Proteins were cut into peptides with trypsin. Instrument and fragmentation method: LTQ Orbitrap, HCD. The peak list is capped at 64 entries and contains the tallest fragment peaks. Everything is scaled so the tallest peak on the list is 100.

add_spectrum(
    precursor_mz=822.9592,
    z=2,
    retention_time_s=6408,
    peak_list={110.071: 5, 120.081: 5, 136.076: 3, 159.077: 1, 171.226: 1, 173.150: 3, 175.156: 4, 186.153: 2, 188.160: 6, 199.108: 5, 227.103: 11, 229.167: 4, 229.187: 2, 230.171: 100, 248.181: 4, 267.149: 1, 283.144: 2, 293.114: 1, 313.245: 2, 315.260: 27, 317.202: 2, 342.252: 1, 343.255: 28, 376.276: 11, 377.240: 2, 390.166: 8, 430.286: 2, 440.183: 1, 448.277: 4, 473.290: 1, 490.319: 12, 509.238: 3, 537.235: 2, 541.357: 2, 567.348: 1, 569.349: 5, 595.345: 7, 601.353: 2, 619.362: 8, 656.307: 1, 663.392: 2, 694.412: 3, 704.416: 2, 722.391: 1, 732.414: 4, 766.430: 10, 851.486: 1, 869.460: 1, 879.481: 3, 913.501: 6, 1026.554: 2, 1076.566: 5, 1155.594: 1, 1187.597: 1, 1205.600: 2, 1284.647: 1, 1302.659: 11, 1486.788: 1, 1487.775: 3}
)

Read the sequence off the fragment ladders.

From precursor m/z 822.9592 and charge 2+, the neutral mass comes to 1643.904 Da.

With water plus a proton (19.018) as the starting point, the y ladder from the C-terminus reads:
y1 376.276: +357.258 = K(+229.16)
y2 490.319: +114.043 = N
y3 619.362: +129.043 = E
y4 766.430: +147.068 = F
y5 913.501: +147.071 = F
y6 1076.566: +163.065 = Y
y7 1205.600: +129.034 = E
y8 1302.659: +97.059 = P
How far from the last y ion to MH+? 342.25 = L/I with the terminal +229.16

b series, reading in from the N-terminus, initial value a proton (1.007):
b1 343.255: +342.248 = L/I with the terminal +229.16
b3 569.349: +226.094 = a gap that may be E + P (this step gives no order)
b4 732.414: +163.065 = Y
b5 879.481: +147.067 = F
b6 1026.554: +147.073 = F
b7 1155.594: +129.040 = E
Whole peptide (MH+, less water) minus the last b ion: 471.31 = a gap that may be K(+229.16) + N (this step gives no order)

Answer: the peptide is [+229.1629]-LPEYFFENK[+229.1629], with calculated mass 1643.896 Da. Note that the steps do not separate L from I.

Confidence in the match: 99%
Ion assignments:
120.081  imm F
136.076  imm Y
199.108  int(PE-CO)
227.103  int(PE)
230.171  cleaved tag
293.114  int(EY)
315.260  a1
343.255  b1
376.276  y1
390.166  int(PEY)
440.183  int(EYF)
473.290  y2-NH3
490.319  y2
537.235  int(PEYF)
541.357  a3
569.349  b3
601.353  y3-H2O
619.362  y3
704.416  a4
732.414  b4
766.430  y4
851.486  a5
879.481  b5
913.501  y5
1026.554  b6
1076.566  y6
1155.594  b7
1187.597  y7-H2O
1205.600  y7
1284.647  y8-H2O
1302.659  y8